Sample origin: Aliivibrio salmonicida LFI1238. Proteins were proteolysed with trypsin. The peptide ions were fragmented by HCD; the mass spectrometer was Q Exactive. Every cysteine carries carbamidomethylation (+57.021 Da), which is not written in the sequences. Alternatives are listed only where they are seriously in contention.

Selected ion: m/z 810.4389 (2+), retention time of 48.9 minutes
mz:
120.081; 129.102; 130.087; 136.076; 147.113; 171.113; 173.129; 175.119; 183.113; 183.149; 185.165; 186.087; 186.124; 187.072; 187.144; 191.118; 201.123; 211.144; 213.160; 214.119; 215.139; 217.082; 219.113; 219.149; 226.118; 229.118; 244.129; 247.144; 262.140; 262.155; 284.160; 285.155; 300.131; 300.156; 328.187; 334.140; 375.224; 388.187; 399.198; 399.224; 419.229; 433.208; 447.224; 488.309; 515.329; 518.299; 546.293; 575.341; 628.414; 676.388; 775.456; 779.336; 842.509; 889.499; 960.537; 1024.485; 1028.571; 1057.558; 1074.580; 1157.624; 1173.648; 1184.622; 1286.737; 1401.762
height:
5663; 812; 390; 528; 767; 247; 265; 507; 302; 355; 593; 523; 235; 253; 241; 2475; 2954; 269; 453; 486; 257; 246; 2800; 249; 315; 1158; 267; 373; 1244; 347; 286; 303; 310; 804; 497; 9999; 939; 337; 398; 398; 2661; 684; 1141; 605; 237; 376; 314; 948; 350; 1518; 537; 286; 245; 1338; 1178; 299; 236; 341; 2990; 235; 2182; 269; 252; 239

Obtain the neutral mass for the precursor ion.
Take the m/z, subtract 1.00728, multiply what remains by 2, and you get 1618.863 Da.

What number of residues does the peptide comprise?
Number of residues: 15.

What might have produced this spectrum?
FADIVNANVTSLLDK
Confidence: very high

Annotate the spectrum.
imm. F (120.08), y1-H2O (129.10), y1-NH3 (130.09), y1 (147.11), internal VT-CO (173.13), internal VT-H2O (183.11), internal IV-CO (185.17), internal NA (186.09), internal VN-CO (186.12), internal AD (187.07), a2 (191.12), internal VT (201.12), internal IV (213.16), internal VN (214.12), b2 (219.11), internal DI (229.12), y2-H2O (244.13), y2 (262.14), internal VNA (285.16), internal NAN (300.13), internal ADI (300.16), internal DIV (328.19), b3 (334.14), y3 (375.22), internal VNAN (399.20), internal ADIV (399.22), a4 (419.23), b4 (447.22), y4 (488.31), a5 (518.30), b5 (546.29), y5 (575.34), y6 (676.39), y7 (775.46), y8 (889.50), y9 (960.54), y10-NH3 (1057.56), y10 (1074.58), y11 (1173.65), y12 (1286.74), y13 (1401.76)

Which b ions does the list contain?
b2, b3, b4 and b5.

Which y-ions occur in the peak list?
y1, y2, y3, y4, y5, y6, y7, y8, y9, y10, y11, y12 and y13.

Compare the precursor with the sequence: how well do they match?
theoretical_mz=810.4356; error=+4.1 ppm.

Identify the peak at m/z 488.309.
m/z 488.309 = y4; the last 4 residues (LLDK), charge 1+.